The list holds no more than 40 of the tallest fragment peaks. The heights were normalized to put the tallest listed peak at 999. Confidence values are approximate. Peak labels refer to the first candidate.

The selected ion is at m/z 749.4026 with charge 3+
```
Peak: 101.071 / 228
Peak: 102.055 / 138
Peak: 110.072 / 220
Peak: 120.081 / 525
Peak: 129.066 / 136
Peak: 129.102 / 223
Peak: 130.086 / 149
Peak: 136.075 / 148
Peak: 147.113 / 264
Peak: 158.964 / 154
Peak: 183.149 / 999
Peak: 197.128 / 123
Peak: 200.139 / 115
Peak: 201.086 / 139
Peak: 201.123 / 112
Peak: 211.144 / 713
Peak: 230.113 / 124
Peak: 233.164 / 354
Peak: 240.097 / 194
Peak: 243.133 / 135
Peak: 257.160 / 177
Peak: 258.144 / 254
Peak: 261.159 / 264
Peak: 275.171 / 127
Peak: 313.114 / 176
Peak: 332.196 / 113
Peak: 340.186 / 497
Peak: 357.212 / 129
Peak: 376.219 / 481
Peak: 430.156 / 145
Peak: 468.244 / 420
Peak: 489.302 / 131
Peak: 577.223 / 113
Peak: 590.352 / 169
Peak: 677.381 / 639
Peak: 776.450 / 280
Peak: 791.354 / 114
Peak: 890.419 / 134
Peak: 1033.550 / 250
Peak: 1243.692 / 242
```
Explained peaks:
101.071 → immonium Q
102.055 → immonium E
120.081 → immonium F
129.102 → y1-H2O
130.086 → y1-NH3
147.113 → y1
183.149 → internal IP-CO
201.086 → internal AE
201.123 → internal TV
211.144 → internal IP
230.113 → internal TQ
233.164 → a2
243.133 → internal LE
257.160 → y2-H2O
258.144 → y2-NH3
261.159 → b2
275.171 → y2
332.196 → b3
340.186 → internal PLE
376.219 → y3
430.156 → internal AEND
468.244 → internal PLEQ
489.302 → y4
590.352 → y5
677.381 → y6
776.450 → y7
791.354 → b7
890.419 → b8
1033.550 → y9
1243.692 → y11
Possible peptides:
1) IFAENDTVIPLEQVSTLTQK [almost certain]
Modified residues: none; Error: +0.8 ppm; Intensity explained: 85%; Bonds covered: 13 of 19; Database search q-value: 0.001; From protein: Carboxymethylenebutenolidase homolog (Cmbl, Q8R1G2); Protein positions: 174-193; Precursor neutral mass: 2245.186 Da; Order not fixed by the main ion series: I1-F2, E4-T7, P10-L11, E12-Q13

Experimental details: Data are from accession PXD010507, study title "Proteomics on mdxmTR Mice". Sample source (organism): Mus musculus. Sample details: strain: mdxmTR; material: skeletal muscle. Proteolysis was carried out with trypsin. The peptides were measured on Q Exactive.